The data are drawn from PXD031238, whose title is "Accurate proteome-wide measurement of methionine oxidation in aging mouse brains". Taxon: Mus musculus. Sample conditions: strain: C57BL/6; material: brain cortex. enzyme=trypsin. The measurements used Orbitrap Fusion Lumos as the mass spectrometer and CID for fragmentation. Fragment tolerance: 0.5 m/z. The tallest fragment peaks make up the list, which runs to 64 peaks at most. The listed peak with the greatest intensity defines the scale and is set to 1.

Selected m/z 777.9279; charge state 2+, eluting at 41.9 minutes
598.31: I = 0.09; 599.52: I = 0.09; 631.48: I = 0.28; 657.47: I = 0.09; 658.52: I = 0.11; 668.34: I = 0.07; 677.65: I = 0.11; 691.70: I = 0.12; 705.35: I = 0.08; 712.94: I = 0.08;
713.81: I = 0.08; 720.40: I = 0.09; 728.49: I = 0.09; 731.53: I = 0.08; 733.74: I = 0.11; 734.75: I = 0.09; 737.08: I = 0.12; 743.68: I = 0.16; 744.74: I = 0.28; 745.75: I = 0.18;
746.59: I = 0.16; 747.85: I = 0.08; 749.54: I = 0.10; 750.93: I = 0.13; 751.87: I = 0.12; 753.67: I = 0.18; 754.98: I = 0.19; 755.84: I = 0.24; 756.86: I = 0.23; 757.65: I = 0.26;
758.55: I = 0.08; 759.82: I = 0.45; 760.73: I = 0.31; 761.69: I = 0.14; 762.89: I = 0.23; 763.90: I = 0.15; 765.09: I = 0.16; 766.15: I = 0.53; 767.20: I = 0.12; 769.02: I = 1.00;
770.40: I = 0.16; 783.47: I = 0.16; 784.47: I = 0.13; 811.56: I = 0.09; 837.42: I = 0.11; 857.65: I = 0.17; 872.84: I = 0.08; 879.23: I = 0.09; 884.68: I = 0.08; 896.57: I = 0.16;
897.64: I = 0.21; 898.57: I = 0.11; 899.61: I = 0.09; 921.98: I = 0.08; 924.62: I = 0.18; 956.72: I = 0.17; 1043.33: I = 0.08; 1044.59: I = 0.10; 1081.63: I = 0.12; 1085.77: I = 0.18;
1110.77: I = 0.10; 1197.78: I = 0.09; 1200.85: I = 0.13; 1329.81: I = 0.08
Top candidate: KPEDEVLISIQQR (0.99)
Chemical formula: C67H115N19O23; Monoisotopic mass: 1553.8413 Da; Share of listed intensity explained: 22%; Bonds covered: 7 of 12; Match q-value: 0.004
Fragment ions: y5 631.48; p-H2O++ 769.02; b7 811.56; y7 857.65; b8 924.62; y8 956.72; y9 1085.77; y10 1200.85; y11 1329.81